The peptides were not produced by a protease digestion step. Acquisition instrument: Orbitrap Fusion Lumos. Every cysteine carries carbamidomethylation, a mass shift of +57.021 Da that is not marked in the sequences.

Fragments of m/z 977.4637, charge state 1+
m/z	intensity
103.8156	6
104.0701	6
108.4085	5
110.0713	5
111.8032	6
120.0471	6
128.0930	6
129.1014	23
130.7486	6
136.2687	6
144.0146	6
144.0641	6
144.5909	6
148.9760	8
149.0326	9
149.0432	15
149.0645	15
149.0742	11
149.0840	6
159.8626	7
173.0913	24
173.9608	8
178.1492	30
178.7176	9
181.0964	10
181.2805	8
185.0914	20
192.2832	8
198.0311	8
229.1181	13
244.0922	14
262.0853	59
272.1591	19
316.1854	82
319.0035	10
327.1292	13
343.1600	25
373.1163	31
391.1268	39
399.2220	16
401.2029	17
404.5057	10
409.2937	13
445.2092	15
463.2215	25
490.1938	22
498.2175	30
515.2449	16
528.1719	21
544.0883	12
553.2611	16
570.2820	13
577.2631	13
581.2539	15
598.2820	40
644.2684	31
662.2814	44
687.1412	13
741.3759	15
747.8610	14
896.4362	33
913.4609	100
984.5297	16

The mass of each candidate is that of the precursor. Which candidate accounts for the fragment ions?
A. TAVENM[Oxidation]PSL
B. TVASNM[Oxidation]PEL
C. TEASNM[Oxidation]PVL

A = TAVENM[Oxidation]PSL. Matched b and y ions stand at 8 for A, 1 for B and 0 for C.

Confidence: 99%
Fragment ions: prec-CH4SO (913.4609) | y3 (316.1854) | b6 (662.2814) | b6-CH4SO (598.2820) | int(ENM[Oxidation]) (391.1268) | b6-H2O (644.2684) | int(ENM[Oxidation]-H2O) (373.1163) | b5-NH3 (498.2175) | y4 (463.2215) | int(VEN) (343.1600) | b2 (173.0913) | int(VENM[Oxidation]) (490.1938) | b3 (272.1591) | b4 (401.2029) | y4-CH4SO (399.2220) | b5 (515.2449) | y7-CH4SO (741.3759) | y4-H2O (445.2092) | y5 (577.2631)